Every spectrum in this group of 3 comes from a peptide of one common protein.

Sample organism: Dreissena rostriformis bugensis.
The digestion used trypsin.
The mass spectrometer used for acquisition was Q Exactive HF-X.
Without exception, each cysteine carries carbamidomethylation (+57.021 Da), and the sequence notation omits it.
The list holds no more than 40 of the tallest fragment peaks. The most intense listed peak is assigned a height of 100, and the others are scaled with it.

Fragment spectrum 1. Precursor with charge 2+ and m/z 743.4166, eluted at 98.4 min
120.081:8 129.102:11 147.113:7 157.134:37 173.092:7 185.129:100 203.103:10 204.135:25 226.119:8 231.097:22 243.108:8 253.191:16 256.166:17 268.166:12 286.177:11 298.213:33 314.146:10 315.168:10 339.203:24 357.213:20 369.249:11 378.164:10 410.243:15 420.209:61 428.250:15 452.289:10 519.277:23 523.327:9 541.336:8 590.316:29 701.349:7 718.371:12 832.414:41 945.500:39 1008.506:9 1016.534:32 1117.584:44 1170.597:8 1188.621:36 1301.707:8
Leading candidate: IAIATALNQAVSEGK
Confidence in the match: very high
Annotation:
b2	185.129
y4	420.209
y11	1117.584
y8	832.414
y9	945.500
a2	157.134
y12	1188.621
b3	298.213
y10	1016.534
y6	590.316
y2	204.135
y5	519.277
internal AIAT	357.213
internal AIA	256.166
y7	718.371
internal IAT-H2O	268.166
internal IAT	286.177
y1-H2O	129.102
b4	369.249
b5-H2O	452.289
internal NQA	314.146
y3-H2O	315.168
b6-H2O	523.327
y13	1301.707
b6	541.336
internal NQ	243.108
y7-NH3	701.349
internal AT	173.092
y1	147.113

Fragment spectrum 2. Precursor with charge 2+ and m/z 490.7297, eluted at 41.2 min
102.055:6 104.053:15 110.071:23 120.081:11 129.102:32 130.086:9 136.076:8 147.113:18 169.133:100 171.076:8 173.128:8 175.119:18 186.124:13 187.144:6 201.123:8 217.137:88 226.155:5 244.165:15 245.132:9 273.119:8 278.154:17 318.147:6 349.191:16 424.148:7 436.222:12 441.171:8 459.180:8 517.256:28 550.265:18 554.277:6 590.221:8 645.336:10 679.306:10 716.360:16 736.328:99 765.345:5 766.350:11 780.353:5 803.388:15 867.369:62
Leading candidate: IMGENSAMK
Confidence in the match: very high
Annotation:
y7	736.328
a2	217.137
y8	867.369
y1-H2O	129.102
y1	147.113
y5	550.265
y2	278.154
y3	349.191
immonium M	104.053
y4	436.222
y6	679.306
y1-NH3	130.086
b2	245.132
internal NSA	273.119
immonium E	102.055

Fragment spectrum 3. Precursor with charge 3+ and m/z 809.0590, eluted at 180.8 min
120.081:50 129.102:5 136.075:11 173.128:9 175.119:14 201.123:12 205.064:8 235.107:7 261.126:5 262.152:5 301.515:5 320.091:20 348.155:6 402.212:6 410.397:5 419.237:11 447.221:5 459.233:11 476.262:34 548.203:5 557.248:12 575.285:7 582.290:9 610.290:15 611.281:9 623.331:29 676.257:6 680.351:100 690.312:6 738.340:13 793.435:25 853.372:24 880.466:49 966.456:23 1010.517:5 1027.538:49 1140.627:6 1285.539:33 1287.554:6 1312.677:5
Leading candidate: YPSYVQDIM[Oxidation]GDIFSLGFGPFR
Confidence in the match: very high
Annotation:
y6	680.351
immonium F	120.081
y9	1027.538
y8	880.466
y4	476.262
b11	1285.539
y5	623.331
y7	793.435
b7	853.372
b8	966.456
internal M[Oxidation]GD	320.091
b5	610.290
y1	175.119
b6	738.340
internal SL	201.123
immonium Y	136.075
y3	419.237
y4-NH3	459.233
a5	582.290
internal SL-CO	173.128
internal M[Oxidation]G	205.064
internal FS	235.107
internal PSYVQ	575.285
y10	1140.627
internal PSYVQD	690.312
b3	348.155
y3-NH3	402.212
y12	1312.677
internal PSYV	447.221
b2	261.126
y9-NH3	1010.517

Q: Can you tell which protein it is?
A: Urocanate hydratase (DPMN_005635, A0A9D4MSN1, Dreissena polymorpha).

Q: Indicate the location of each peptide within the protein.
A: YPSYVQDIMGDIFSLGFGPFR (431-451), IAIATALNQAVSEGK (521-535), IMGENSAMK (650-658).

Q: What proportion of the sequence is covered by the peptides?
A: Out of 677 residues, 45; that is 7%.